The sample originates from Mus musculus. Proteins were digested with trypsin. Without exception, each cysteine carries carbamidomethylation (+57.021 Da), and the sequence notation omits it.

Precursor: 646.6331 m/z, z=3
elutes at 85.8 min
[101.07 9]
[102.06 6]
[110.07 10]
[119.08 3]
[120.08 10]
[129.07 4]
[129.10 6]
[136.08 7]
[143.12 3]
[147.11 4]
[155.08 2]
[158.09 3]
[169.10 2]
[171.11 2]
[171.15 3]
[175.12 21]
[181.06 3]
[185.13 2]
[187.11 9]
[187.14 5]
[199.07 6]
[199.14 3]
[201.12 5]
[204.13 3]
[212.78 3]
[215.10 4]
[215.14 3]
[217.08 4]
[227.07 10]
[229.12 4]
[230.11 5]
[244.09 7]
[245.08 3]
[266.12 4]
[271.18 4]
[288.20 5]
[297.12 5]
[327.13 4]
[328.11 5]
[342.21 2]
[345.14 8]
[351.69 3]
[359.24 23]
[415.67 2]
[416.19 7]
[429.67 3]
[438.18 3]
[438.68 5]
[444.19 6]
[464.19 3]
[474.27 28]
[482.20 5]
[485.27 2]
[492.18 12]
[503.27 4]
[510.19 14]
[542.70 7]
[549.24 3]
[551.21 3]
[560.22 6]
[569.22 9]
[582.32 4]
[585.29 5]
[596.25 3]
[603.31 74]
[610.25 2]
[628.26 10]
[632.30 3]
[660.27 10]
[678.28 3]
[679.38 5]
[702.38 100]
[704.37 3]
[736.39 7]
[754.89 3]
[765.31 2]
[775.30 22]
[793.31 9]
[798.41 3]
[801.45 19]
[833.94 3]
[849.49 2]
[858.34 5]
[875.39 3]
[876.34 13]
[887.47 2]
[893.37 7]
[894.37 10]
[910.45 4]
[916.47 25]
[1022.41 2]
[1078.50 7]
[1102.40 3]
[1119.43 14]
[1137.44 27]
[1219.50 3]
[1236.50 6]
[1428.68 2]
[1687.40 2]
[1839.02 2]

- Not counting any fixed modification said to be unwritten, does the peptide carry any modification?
  Negative.

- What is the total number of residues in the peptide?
  18 residues long.

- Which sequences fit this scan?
  EDGAHPADTQDVVEDALR, probability 0.99

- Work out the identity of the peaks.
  {"175.12": "y1", "288.20": "y2", "359.24": "y3", "474.27": "y4", "603.31": "y5", "702.38": "y6", "351.69": "y6²⁺", "801.45": "y7", "916.47": "y8", "1428.68": "y13", "245.08": "b2", "510.19": "b5", "678.28": "b7", "793.31": "b8", "1022.41": "b10", "1137.44": "b11", "569.22": "b11²⁺", "1236.50": "b12", "158.09": "y1-NH3", "271.18": "y2-NH3", "342.21": "y3-NH3", "585.29": "y5-H2O", "227.07": "b2-H2O", "492.18": "b5-H2O", "660.27": "b7-H2O", "775.30": "b8-H2O", "876.34": "b9-H2O", "438.68": "b9-H2O²⁺", "1119.43": "b11-H2O", "560.22": "b11-H2O²⁺", "610.25": "b12-NH3²⁺", "102.06": "a1", "217.08": "a2", "482.20": "a5", "765.31": "a8", "129.07": "int GA", "169.10": "int PA", "171.15": "int VV-CO", "185.13": "int AL", "187.11": "int DV-CO", "199.14": "int VV", "201.12": "int VE-CO", "215.10": "int DV", "229.12": "int VE", "230.11": "int TQ", "244.09": "int QD", "266.12": "int GAH", "327.13": "int DTQ-H2O", "345.14": "int DTQ", "628.26": "int PADTQD", "101.07": "Q immonium", "110.07": "H immonium"}